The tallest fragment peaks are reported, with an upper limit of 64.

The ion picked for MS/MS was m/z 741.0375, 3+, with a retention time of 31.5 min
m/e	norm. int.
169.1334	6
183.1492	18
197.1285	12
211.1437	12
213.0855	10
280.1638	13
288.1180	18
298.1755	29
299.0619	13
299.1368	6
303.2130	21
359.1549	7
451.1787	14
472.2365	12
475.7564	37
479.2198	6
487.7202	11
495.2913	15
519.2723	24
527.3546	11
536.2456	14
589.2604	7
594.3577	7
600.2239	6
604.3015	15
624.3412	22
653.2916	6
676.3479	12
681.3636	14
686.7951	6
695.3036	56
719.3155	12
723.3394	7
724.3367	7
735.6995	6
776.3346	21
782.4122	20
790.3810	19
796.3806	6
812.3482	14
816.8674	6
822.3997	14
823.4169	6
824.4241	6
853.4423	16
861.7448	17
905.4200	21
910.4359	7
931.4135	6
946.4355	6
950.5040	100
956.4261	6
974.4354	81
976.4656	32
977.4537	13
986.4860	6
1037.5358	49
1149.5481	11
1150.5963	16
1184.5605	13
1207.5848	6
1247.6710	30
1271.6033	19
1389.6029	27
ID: NVRDSM[Oxidation]GPTPLSPATYTNRK
Match confidence: firm, 99%
Also possible: none
Modified residues: oxidation on M6
Chemical formula: C93H153N29O32S
Calculated monoisotopic mass: 2220.0957 Da
Precursor error: -2.3 ppm
Cleavages seen: 10 of 19
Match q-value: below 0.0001
From protein: Uncharacterized protein (A0A7M7Q3P4)
Position in protein: 818-837
Measured neutral mass: 2220.091 Da
Assignments: y2 at 303.21; y5 at 681.36; y6 at 782.41; y7 at 853.44; y8 at 950.50; y8^2 at 475.76; y9 at 1037.54; y9^2 at 519.27; y11 at 1247.67; y11^2 at 624.34; b6 at 719.32; b7 at 776.33; b9 at 974.44; b9^2 at 487.72; b10^2 at 536.25; b11 at 1184.56; b12 at 1271.60; b9-CH4SO at 910.44; b9-H2O at 956.43; a9 at 946.44; PL-CO internal at 183.15; PL internal at 211.14; PLS-H2O internal at 280.16; PLS internal at 298.18

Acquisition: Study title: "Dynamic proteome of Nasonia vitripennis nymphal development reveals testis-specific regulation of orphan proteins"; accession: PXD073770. Organism of origin: Nasonia vitripennis. The peptides result from digestion with trypsin. Tandem mass spectra were obtained on Q Exactive HF.